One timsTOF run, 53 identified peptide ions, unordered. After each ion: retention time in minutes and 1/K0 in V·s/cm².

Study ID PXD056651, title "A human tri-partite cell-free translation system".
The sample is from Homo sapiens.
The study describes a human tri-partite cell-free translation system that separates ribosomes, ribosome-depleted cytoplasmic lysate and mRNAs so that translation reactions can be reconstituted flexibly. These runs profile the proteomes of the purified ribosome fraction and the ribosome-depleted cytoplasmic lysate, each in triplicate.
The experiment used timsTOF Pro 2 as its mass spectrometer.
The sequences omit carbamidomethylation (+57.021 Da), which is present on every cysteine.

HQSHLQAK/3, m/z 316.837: 1.4 min, 1/K0 0.672
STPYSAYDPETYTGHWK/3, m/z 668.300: 61.5 min, 1/K0 0.924
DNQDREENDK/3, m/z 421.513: 1.3 min, 1/K0 0.668
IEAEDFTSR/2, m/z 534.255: 36.5 min, 1/K0 0.838
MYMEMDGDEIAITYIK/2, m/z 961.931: 92.7 min, 1/K0 1.143
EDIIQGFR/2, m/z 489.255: 56.3 min, 1/K0 0.832
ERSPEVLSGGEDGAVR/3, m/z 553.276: 31.9 min, 1/K0 0.808
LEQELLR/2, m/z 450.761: 39.7 min, 1/K0 0.798
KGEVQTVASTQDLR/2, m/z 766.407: 28.4 min, 1/K0 1.007
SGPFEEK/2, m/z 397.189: 18.1 min, 1/K0 0.736
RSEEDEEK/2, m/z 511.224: 0.6 min, 1/K0 0.820
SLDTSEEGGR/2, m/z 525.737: 12.4 min, 1/K0 0.814
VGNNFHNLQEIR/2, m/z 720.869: 39.1 min, 1/K0 0.993
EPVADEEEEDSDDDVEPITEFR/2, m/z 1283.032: 70.6 min, 1/K0 1.249
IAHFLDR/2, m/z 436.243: 30.8 min, 1/K0 0.798
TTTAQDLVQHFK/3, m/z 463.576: 52.2 min, 1/K0 0.743
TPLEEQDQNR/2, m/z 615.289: 15.8 min, 1/K0 0.883
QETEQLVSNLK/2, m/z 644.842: 44.8 min, 1/K0 0.959
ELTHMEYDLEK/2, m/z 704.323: 41.3 min, 1/K0 0.987
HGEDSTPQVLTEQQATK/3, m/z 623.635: 31.5 min, 1/K0 0.877
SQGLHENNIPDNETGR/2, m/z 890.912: 22.7 min, 1/K0 1.039
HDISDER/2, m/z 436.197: 8.9 min, 1/K0 0.777
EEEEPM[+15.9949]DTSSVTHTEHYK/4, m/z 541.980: 19.9 min, 1/K0 0.821
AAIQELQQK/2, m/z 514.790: 26.8 min, 1/K0 0.839
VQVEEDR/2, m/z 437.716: 12.0 min, 1/K0 0.763
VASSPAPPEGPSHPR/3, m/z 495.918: 19.8 min, 1/K0 0.690
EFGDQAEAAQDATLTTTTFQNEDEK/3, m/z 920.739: 67.8 min, 1/K0 1.090
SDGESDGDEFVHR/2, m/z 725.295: 22.3 min, 1/K0 0.979
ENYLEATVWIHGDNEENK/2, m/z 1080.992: 72.2 min, 1/K0 1.203
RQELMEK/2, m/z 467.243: 10.4 min, 1/K0 0.803
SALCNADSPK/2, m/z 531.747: 15.1 min, 1/K0 0.868
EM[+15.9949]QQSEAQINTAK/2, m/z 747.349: 15.7 min, 1/K0 0.973
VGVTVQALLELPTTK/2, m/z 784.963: 99.6 min, 1/K0 1.043
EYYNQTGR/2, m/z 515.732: 14.2 min, 1/K0 0.818
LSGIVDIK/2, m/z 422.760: 52.8 min, 1/K0 0.761
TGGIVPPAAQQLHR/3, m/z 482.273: 44.0 min, 1/K0 0.813
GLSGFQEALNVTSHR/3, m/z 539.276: 63.8 min, 1/K0 0.809
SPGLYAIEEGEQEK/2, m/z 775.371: 52.7 min, 1/K0 1.019
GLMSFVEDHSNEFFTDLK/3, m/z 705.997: 99.6 min, 1/K0 0.883
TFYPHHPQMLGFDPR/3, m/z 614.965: 56.8 min, 1/K0 0.928
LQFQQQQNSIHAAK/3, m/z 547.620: 29.6 min, 1/K0 0.828
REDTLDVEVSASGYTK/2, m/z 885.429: 48.8 min, 1/K0 1.087
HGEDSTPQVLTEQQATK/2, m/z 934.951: 31.5 min, 1/K0 1.084
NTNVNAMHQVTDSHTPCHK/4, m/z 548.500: 19.1 min, 1/K0 0.759
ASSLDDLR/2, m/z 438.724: 30.1 min, 1/K0 0.790
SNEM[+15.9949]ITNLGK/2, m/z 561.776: 28.6 min, 1/K0 0.858
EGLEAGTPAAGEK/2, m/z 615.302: 25.8 min, 1/K0 0.871
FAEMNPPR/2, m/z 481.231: 34.2 min, 1/K0 0.835
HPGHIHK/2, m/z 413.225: 0.2 min, 1/K0 0.728
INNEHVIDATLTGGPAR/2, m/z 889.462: 49.3 min, 1/K0 1.092
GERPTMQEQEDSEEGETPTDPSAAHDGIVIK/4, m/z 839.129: 47.5 min, 1/K0 1.012
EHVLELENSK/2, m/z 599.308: 28.2 min, 1/K0 0.899
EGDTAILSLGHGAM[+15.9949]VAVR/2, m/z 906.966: 66.5 min, 1/K0 1.166